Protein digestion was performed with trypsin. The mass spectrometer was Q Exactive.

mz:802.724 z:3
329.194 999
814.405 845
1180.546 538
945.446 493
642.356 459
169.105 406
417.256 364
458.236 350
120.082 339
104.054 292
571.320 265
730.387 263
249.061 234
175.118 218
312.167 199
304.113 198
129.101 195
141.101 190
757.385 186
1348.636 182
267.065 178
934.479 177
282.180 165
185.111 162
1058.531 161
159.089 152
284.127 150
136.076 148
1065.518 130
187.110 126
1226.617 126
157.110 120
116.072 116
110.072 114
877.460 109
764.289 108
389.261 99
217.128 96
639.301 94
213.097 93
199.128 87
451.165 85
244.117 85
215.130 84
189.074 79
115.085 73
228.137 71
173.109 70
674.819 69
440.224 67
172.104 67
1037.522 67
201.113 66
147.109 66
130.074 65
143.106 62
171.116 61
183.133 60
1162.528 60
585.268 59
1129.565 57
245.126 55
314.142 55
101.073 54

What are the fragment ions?
* 104.054 = imm M
* 120.082 = imm F
* 157.110 = y_1-H2O
* 175.118 = y_1
* 282.180 = int. PAL
* 284.127 = int. DPA
* 312.167 = y_3-NH3
* 329.194 = y_3
* 389.261 = a_3
* 417.256 = b_3
* 440.224 = y_4-H2O
* 451.165 = int. FGMD
* 458.236 = y_4
* 571.320 = y_5
* 585.268 = int. PALMGD
* 639.301 = b_11++
* 642.356 = y_6
* 674.819 = b_12++
* 730.387 = b_6
* 757.385 = y_7
* 814.405 = y_8
* 877.460 = b_7
* 934.479 = b_8
* 945.446 = y_9
* 1037.522 = a_9
* 1058.531 = y_10
* 1065.518 = b_9
* 1129.565 = y_11
* 1162.528 = b_10-H2O
* 1180.546 = b_10
* 1226.617 = y_12
* 1348.636 = b_12

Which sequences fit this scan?
RFLPSEFGMDPALMGDAIEPGR
Estimated confidence: firm

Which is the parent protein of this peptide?
NmrA-like domain-containing protein (KY290_028410, A0ABQ7UHU6), residues 111 to 132 (not unique: other genes encoding it, 1).

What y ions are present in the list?
y1, y3, y4, y5, y6, y7, y8, y9, y10, y11 and y12.

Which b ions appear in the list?
b3, b6, b7, b8, b9, b10, b11 and b12.

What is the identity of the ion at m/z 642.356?
The peak at m/z 642.356 comes from y_6, that is, the last 6 residues (AIEPGR), charge 1+.